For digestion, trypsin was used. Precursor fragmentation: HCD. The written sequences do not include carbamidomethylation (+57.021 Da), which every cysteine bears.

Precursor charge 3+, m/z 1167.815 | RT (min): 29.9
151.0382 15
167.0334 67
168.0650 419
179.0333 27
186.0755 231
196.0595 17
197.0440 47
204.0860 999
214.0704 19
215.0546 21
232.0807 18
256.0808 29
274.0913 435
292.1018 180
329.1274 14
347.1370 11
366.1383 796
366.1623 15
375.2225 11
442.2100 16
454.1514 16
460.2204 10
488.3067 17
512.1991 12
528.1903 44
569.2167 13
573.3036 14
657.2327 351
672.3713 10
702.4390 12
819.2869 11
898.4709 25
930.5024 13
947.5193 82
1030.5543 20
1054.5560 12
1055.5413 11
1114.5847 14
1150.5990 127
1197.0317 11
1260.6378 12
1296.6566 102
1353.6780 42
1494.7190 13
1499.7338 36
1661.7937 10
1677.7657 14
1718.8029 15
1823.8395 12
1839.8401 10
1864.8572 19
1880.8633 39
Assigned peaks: 168.0650 ox HexNAc-2H2O, 186.0755 ox HexNAc-H2O, 204.0860 ox HexNAc, 274.0913 ox NeuAc-H2O, 292.1018 ox NeuAc, 329.1274 b3-H2O, 347.1370 b3, 366.1383 ox HexHexNAc, 375.2225 y3, 442.2100 b4-H2O, 460.2204 b4, 488.3067 y4, 512.1991 ox HexHexNAcFuc, 528.1903 ox Hex2HexNAc, 573.3036 b5, 657.2327 ox HexHexNAcNeuAc, 672.3713 b6, 702.4390 y6, 947.5193 Y0, 1150.5990 Y1, 1296.6566 Y1+Fuc, 1353.6780 Y2, 1499.7338 Y2+Fuc, 1677.7657 Y4, 1839.8401 Y5
Top candidate: N(HexNAc5Hex5Fuc1NeuAc2)MTLLVEK - probable
Modified residues: an N-glycan of composition HexNAc5Hex5Fuc1NeuAc2 on N1
Chemical formula: C139H233N17O83S
Bonds covered: 5 of 7
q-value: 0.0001
Precursor neutral mass: 3500.423 Da